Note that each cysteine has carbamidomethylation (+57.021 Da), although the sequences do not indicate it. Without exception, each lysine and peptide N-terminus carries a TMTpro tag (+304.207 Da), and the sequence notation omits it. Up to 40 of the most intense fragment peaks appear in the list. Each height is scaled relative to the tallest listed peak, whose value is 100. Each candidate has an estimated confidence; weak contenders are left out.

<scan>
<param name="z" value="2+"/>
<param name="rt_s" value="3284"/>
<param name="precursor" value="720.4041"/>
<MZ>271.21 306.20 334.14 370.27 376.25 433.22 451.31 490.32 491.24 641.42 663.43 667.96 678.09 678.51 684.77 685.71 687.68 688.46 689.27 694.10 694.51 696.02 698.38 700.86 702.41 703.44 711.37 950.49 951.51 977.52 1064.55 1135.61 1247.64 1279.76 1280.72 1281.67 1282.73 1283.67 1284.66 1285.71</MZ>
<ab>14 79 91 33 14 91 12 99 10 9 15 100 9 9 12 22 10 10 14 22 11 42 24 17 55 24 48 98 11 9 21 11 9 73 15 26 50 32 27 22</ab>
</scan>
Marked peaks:
490.32 y4+
977.52 y9+
1064.55 y10+
376.25 b1+
950.49 b7+
271.21 y2-NH3+
1247.64 b10-H2O+
711.37 parent-H2O++
491.24 y4+ iso1
951.51 b7+ iso1
Match: ASASTLDTTIR
Estimated confidence: low, 55%

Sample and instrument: The material is from Streptomyces formicae. Sample conditions: material: whole-cell biomass; medium: SFM agar; time: 5 days growth. Cleavage enzyme: trypsin. Run on Orbitrap Eclipse, fragmented with CID. Expect fragment mass errors of up to 0.5 m/z.